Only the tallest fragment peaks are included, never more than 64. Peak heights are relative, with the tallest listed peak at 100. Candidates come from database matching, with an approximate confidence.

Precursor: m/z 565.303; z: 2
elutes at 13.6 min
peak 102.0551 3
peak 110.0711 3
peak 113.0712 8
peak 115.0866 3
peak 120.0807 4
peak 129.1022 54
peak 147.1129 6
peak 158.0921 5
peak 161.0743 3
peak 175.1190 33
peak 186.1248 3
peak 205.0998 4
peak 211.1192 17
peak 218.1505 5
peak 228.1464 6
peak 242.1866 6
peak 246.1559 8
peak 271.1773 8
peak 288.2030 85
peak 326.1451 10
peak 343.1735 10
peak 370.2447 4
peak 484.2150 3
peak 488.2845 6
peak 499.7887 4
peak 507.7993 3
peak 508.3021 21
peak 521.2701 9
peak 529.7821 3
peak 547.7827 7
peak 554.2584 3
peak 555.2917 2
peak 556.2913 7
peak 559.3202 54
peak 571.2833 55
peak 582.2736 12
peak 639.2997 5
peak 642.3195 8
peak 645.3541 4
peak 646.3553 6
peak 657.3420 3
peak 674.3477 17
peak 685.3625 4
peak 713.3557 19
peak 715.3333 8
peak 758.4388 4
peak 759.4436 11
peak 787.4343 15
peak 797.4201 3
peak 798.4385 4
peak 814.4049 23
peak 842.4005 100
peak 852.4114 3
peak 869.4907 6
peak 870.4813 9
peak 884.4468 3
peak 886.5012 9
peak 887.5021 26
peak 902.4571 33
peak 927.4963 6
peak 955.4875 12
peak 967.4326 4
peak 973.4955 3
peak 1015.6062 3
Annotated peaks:
- 175.1190: y1 +R
- 288.2030: y2 +I
- 488.2845: y4 +AE
- 559.3202: y5 +A
- 674.3477: y6 +D
- 787.4343: y7 +L
- 902.4571: y8 +D
- 529.7821: y9²⁺ +R
- 228.1464: b2 +AR
- 343.1735: b3 +D
- 571.2833: b5 +LD
- 642.3195: b6 +A
- 713.3557: b7 +A
- 842.4005: b8 +E
- 955.4875: b9 +I
- 158.0921: y1-NH3
- 271.1773: y2-NH3
- 884.4468: y8-H2O
- 521.2701: y9-NH3²⁺
- 211.1192: b2-NH3
- 326.1451: b3-NH3
- 554.2584: b5-NH3
- 685.3625: a7
- 814.4049: a8
- 556.2913: parent-H2O²⁺
- 102.0551: imm. E
Assignment: ARDLDAAEIR [0.99]
Mods: none
Formula: C46H80N16O17
Share of listed intensity explained: 67%
Bond coverage: 9 of 9
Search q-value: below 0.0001
Residues the ladder does not order: none
Probable co-eluting peptide: IKQINEALAK (2+), giving y1 147.1129, y2 218.1505, b2 242.1866, b3 370.2447, y6 645.3541, y7 758.4388, y8 886.5012

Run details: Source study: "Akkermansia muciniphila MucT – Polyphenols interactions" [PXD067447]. Source species: Akkermansia muciniphila ATCC BAA-835. Sample conditions: strain: MucT (ATCC BAA-835); material: cells; medium: basal medium; treatment: vehicle control; time: 12 h. Proteolytic enzyme: trypsin. Recorded with HCD fragmentation (instrument: Orbitrap Exploris 480).